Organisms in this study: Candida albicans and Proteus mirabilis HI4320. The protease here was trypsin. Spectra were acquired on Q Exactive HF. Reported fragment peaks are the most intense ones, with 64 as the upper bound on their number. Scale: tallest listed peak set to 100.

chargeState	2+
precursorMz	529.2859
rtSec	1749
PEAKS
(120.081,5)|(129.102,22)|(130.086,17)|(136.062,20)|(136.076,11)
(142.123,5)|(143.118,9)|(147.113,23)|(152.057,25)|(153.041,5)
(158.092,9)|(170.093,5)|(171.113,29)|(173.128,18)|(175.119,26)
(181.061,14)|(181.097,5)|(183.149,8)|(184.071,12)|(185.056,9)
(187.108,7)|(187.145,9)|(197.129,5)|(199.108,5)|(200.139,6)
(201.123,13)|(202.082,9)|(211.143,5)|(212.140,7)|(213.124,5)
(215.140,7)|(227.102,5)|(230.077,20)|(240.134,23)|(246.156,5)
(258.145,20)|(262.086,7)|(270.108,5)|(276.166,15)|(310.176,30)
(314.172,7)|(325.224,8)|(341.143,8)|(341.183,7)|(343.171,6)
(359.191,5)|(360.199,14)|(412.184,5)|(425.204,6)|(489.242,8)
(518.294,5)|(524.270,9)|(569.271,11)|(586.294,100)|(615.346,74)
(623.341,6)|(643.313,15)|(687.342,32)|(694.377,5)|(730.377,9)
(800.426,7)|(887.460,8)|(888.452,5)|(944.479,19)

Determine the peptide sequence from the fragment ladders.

The precursor's neutral mass is 1056.557 Da, given m/z 529.2859 and charge 2+.

y series read C-terminus first; origin at water plus a proton (19.018):
y1 175.119: +156.101 = R
y2 246.156: +71.037 = A
y3 360.199: +114.043 = N
y4 489.242: +129.043 = E
y5 586.294: +97.052 = P
y6 687.342: +101.048 = T
y7 800.426: +113.084 = L/I
y8 887.460: +87.034 = S
y9 944.479: +57.019 = G
From the last y ion to the intact peptide (MH+): 113.09 = L/I

b series, N-terminal residue first, counted from a proton (1.007):
b2 171.113: +170.106 = tentatively A + V, or G + L/I, order unknown
b3 258.145: +87.032 = S

Sequence matched: LGSLTPENAR (theoretical mass 1056.556 Da). The ladders do not distinguish L from I.

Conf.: 99%
Marked peaks:
- y(5), 586.294
- y(6), 687.342
- b(2), 171.113
- y(1), 175.119
- b(3)-H2O, 240.134
- b(3), 258.145
- y(9), 944.479
- y(3), 360.199
- y(5)-NH3, 569.271
- y(1)-NH3, 158.092
- a(2), 143.118
- y(4), 489.242
- internal-PEN, 341.143
- y(8), 887.460
- y(7), 800.426
- y(3)-NH3, 343.171
- internal-GSLT, 359.191
- y(2), 246.156
- internal-PENA, 412.184